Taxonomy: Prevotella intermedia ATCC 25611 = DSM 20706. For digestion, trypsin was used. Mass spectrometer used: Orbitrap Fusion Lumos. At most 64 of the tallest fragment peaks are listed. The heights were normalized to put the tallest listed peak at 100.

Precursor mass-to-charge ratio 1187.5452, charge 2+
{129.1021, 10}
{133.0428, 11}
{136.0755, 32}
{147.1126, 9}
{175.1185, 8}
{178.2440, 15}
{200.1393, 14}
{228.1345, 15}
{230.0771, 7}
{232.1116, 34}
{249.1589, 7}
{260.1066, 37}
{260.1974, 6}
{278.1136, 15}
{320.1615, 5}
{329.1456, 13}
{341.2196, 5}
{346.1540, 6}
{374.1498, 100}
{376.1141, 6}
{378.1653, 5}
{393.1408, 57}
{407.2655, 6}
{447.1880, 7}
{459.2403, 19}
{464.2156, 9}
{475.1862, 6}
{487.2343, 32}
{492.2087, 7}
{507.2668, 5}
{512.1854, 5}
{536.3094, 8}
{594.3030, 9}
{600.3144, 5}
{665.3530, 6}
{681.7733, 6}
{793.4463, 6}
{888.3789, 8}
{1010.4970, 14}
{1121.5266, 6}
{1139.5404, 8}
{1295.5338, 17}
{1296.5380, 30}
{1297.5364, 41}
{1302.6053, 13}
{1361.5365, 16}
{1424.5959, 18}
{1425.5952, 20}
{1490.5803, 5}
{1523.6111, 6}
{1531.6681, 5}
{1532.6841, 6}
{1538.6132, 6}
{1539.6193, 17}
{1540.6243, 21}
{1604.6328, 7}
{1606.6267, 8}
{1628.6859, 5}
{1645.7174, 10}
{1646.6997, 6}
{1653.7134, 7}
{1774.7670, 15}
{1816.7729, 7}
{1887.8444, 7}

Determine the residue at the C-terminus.
That is lysine (K).

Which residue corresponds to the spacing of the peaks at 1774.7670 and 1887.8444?
gap=113.0774; residue=leucine or isoleucine (L/I); residue mass=113.0841

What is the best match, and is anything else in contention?
C(cam)VNIIENNDYEGC(cam)KEEFLK (fairly confident)

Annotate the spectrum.
| m/z | ion |
|---|---|
| 129.1021 | y_1-H2O |
| 133.0428 | a_1 |
| 136.0755 | imm. Y |
| 147.1126 | y_1 |
| 200.1393 | internal-NI-CO |
| 228.1345 | internal-NI |
| 230.0771 | internal-ND |
| 232.1116 | a_2 |
| 260.1066 | b_2 |
| 260.1974 | y_2 |
| 341.2196 | internal-NII |
| 346.1540 | a_3 |
| 374.1498 | b_3 |
| 393.1408 | internal-NDY |
| 407.2655 | y_3 |
| 459.2403 | a_4 |
| 487.2343 | b_4 |
| 536.3094 | y_4 |
| 600.3144 | b_5 |
| 665.3530 | y_5 |
| 793.4463 | y_6 |
| 1010.4970 | y_8 |
| 1121.5266 | y_9-H2O |
| 1139.5404 | y_9 |
| 1302.6053 | y_10 |
| 1531.6681 | y_12 |
| 1532.6841 | y_12 iso1 |
| 1628.6859 | y_13-NH3 |
| 1645.7174 | y_13 |
| 1774.7670 | y_14 |
| 1887.8444 | y_15 |